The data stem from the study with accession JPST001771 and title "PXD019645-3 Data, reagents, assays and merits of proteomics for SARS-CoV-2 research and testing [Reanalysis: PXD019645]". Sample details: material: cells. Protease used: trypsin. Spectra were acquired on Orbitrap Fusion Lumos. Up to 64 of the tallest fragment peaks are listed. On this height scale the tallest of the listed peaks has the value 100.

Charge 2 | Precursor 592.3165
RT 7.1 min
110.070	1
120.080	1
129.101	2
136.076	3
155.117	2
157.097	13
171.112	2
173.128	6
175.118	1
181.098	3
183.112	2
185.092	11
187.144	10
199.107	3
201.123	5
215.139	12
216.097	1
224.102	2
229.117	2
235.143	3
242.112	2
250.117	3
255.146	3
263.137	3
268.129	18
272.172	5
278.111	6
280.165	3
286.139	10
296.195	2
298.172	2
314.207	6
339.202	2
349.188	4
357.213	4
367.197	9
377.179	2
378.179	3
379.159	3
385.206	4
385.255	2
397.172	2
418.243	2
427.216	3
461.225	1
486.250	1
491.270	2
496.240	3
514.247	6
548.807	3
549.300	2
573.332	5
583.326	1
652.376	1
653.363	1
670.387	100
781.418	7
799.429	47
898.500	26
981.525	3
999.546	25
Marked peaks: 175.118 [y1] | 272.172 [y2] | 385.255 [y3] | 573.332 [y5] | 670.387 [y6] | 799.429 [y7] | 898.500 [y8] | 999.546 [y9] | 548.807 [y10++] | 185.092 [b2] | 286.139 [b3] | 385.206 [b4] | 514.247 [b5] | 255.146 [y2-NH3] | 652.376 [y6-H2O] | 653.363 [y6-NH3] | 781.418 [y7-H2O] | 981.525 [y9-H2O] | 491.270 [y9-H2O++] | 268.129 [b3-H2O] | 367.197 [b4-H2O] | 496.240 [b5-H2O] | 157.097 [a2] | 357.213 [a4] | 171.112 [int PT-CO] | 173.128 [int TV-CO] | 181.098 [int PT-H2O] | 183.112 [int TV-H2O] | 187.144 [int TL-CO] | 199.107 [int PT] | 201.123 [int TV] | 215.139 [int TL] | 229.117 [int VE] | 427.216 [int PTVE]
Plausible peptides: {"SPTVEPSTLPR": "99%"}
Chemical formula: C51H86N14O18; Precursor error: -5.1 ppm; Matched intensity: 85%; Measured neutral mass: 1182.618 Da